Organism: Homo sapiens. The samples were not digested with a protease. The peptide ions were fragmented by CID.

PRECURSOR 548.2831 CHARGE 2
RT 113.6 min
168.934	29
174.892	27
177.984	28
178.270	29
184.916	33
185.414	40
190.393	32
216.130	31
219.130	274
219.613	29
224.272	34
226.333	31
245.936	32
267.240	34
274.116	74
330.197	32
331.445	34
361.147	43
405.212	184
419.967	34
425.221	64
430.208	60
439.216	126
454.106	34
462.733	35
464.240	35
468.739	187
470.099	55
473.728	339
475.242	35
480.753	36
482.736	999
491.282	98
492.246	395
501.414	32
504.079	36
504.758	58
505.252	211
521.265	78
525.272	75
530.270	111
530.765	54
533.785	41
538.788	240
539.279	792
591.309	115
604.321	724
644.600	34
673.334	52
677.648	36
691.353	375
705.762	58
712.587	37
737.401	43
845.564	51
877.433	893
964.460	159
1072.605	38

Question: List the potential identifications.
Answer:
  GRYQVSWSL [secure, 99%]

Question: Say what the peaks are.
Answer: y3 405.212; b7++ 439.216; b8-H2O++ 473.728; b8++ 482.736; y4 492.246; b4 505.252; parent-H2O++ 539.279; y5 591.309; b5 604.321; b6-H2O 673.334; b6 691.353; b7 877.433; b8 964.460

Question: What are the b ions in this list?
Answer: b4, b5, b6, b7 and b8.

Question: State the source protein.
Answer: Translocon-associated protein subunit delta (SSR4, P51571), residues 84 to 92.

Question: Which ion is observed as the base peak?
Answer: The peak at m/z 482.736 is b8++: the first 8 residues (GRYQVSWS), charge 2+.

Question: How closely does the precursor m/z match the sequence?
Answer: Error in ppm: +0.7 (calculated m/z 548.2827).